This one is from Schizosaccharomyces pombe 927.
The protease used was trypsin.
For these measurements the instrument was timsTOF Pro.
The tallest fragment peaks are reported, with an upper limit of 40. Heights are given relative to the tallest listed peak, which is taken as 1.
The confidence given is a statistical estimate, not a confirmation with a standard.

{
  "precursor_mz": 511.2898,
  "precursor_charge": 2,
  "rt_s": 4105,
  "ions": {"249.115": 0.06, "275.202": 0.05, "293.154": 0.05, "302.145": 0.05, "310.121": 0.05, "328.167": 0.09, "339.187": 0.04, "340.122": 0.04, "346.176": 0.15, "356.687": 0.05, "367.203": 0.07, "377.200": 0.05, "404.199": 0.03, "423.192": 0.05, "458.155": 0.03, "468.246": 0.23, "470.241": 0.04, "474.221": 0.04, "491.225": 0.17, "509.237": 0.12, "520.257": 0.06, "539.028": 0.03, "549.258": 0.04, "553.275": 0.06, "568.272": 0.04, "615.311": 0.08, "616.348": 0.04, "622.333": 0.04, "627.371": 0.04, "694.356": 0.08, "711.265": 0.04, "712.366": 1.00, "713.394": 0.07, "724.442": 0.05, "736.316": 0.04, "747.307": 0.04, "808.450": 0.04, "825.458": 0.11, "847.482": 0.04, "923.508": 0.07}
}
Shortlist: {"VPLPFTYGK": 0.99}
Elemental formula: C51H76N10O12
Calculated mass: 1020.5644 Da
Share of listed intensity explained: 57%
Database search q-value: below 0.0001
Source protein: Small ribosomal subunit protein L51-b (mug178, O43006)
Residues: 162-170
Ion assignments:
367.20  y3 +YGK
468.25  y4 +T
615.31  y5 +F
712.37  y6 +P
356.69  y6 2+
825.46  y7 +L
694.36  y6-H2O
328.17  internal PFT-H2O
346.18  internal PFT
509.24  internal PFTY